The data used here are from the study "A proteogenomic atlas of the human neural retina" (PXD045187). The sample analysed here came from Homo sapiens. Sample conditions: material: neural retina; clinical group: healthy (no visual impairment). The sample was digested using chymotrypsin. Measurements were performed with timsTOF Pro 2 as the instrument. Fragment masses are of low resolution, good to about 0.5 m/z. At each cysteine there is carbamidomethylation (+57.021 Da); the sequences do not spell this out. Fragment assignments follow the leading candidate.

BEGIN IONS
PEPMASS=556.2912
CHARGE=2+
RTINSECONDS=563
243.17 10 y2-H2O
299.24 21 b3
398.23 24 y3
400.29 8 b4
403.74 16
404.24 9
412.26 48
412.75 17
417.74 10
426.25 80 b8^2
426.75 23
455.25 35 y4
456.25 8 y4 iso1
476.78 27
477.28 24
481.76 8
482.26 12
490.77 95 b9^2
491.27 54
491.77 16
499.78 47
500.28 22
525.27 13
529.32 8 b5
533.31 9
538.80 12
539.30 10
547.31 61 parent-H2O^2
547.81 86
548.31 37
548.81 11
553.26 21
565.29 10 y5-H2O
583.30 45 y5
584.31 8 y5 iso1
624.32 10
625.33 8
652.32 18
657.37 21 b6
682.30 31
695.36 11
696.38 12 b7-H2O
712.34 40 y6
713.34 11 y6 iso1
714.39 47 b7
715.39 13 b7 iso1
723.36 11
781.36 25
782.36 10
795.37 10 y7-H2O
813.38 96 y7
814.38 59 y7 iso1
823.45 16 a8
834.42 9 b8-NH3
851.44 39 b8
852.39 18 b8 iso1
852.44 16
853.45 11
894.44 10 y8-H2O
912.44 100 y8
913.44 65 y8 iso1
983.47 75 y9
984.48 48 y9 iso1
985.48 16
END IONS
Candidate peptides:
1. KAVTEQGHEL 99%
Mods: none
Elemental formula: C47H78N14O17
Monoisotopic mass: 1110.5669 Da
Error: +0.8 ppm
Explained intensity: 61%
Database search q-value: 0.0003
Source protein: 14-3-3 protein beta/alpha (YWHAB, P31946)
Location: 29-38
Organism: Homo sapiens
Precursor neutral mass: 1110.568 Da
Residues the ladder does not order: none